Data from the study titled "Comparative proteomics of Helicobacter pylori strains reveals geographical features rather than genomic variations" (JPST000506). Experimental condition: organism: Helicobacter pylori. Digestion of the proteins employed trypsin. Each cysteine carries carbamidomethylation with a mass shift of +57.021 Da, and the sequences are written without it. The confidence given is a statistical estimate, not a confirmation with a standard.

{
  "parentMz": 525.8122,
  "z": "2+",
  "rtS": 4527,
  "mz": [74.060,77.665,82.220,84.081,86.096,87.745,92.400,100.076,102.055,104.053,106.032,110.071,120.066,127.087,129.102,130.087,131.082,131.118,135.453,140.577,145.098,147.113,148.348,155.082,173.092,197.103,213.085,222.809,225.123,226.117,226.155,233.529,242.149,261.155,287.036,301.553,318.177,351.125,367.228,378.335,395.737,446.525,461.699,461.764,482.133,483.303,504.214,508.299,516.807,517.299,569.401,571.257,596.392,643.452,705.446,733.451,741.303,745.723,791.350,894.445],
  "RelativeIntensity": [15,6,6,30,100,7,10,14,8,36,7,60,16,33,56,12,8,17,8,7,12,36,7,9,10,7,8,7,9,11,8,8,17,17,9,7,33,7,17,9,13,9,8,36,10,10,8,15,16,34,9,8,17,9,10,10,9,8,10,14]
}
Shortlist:
#1 GRVGILHGNK, high
Formula: C45H79N17O12
Monoisotopic mass: 1049.6094 Da
Mass error: +0.4 ppm
Matched intensity: 48%
Bond coverage: 5 of 9
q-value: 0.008
Protein: Tryptophan synthase beta chain (trpB, P56142)
Precursor neutral mass: 1049.610 Da
Assigned peaks:
86.096	imm. L/I
110.071	imm. H
129.102	y1-H2O
147.113	y1
517.299	precursor-NH3^2+
318.177	y3
84.081	imm. K-NH3
367.228	b7^2+
596.392	b6
261.155	y2
516.807	precursor-H2O^2+
395.737	b8^2+
130.087	y1-NH3
483.303	b5
733.451	b7
197.103	b2-NH3